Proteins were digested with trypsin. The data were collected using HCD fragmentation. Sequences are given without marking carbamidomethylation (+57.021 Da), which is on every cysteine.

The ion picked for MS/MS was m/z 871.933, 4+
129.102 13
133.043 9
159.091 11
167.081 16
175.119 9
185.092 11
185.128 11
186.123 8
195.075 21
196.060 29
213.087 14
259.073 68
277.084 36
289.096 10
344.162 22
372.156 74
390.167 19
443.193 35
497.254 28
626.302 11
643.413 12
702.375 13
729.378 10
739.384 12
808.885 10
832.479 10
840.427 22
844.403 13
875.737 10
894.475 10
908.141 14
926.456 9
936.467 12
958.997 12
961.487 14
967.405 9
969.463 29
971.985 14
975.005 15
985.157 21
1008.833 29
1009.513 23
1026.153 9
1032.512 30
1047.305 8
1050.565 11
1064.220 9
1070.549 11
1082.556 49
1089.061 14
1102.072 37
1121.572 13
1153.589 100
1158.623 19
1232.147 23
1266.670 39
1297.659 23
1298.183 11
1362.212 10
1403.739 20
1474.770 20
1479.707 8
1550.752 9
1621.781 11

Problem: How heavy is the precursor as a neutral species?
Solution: First m/z − 1.00728, then × 4: 3483.703 Da.

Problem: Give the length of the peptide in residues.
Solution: Residues: 31.

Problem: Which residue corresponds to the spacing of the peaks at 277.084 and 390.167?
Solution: Here the gap is 113.083, a match for leucine or isoleucine (L/I) with its residue mass of 113.084.

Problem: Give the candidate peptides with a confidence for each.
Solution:
- EM[+15.9949]LAAACQMFLGKTEAEIAHIALETLEGHQR [0.99]

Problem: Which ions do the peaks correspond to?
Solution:
133.043: immonium C(cam)
175.119: y1
185.128: internal LA
186.123: internal GK
213.087: b2-64
259.073: b2-18
277.084: b2
289.096: internal CQ
372.156: b3-18
390.167: b3
443.193: b4-18
497.254: y4
626.302: y5
702.375: y12^2
729.378: y13-17^2
739.384: y6
840.427: y7
894.475: y16^2
908.141: y24^3
958.997: y17^2
961.487: y25^3
969.463: y8
985.157: y26^3
1008.833: y27^3
1009.513: y18^2
1032.512: y28^3
1082.556: y9
1102.072: y20^2
1153.589: y10
1158.623: y21^2
1232.147: y22^2
1266.670: y11
1297.659: y23^2
1403.739: y12
1474.770: y13

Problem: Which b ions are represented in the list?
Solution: b2 and b3.

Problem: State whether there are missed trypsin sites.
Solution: Cleavage did not occur after K13; the total is 1.